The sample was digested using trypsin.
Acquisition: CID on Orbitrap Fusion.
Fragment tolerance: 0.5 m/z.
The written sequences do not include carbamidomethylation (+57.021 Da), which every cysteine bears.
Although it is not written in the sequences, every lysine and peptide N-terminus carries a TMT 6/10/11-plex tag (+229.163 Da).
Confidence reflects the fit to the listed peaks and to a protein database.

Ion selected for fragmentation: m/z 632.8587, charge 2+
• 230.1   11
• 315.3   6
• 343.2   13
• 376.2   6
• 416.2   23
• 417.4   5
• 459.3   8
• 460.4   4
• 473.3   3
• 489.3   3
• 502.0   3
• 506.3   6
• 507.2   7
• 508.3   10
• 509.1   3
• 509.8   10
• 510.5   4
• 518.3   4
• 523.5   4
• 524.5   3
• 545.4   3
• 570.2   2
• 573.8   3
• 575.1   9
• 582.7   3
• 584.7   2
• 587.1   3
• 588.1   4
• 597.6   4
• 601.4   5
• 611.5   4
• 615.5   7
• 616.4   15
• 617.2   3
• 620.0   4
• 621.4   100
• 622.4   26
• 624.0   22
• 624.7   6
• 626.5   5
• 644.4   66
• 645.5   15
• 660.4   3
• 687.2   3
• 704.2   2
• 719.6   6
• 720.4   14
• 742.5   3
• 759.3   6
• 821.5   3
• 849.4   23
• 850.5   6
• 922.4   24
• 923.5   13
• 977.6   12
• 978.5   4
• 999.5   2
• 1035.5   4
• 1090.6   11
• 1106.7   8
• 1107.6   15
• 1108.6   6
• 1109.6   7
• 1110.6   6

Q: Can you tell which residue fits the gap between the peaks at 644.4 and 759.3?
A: The gap amounts to 114.9; the matching residue is aspartate (D) at residue mass 115.0.

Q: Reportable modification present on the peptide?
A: Negative.

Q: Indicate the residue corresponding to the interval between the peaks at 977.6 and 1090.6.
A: The distance between the peaks is 113.0, which fits the residue mass of leucine or isoleucine (L/I), 113.1.

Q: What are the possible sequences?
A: IYDVEQLR (0.99)

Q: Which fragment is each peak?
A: 315.3 a(1), 343.2 b(1), 416.2 y(3), 417.4 y(3) iso1, 506.3 b(2), 545.4 y(4), 621.4 b(3), 622.4 b(3) iso1, 624.0 parent-H2O²⁺, 644.4 y(5), 645.5 y(5) iso1, 720.4 b(4), 759.3 y(6), 821.5 a(5), 849.4 b(5), 850.5 b(5) iso1, 922.4 y(7), 923.5 y(7) iso1, 977.6 b(6), 978.5 b(6) iso1, 1090.6 b(7)

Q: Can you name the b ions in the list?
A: b1, b2, b3, b4, b5, b6 and b7.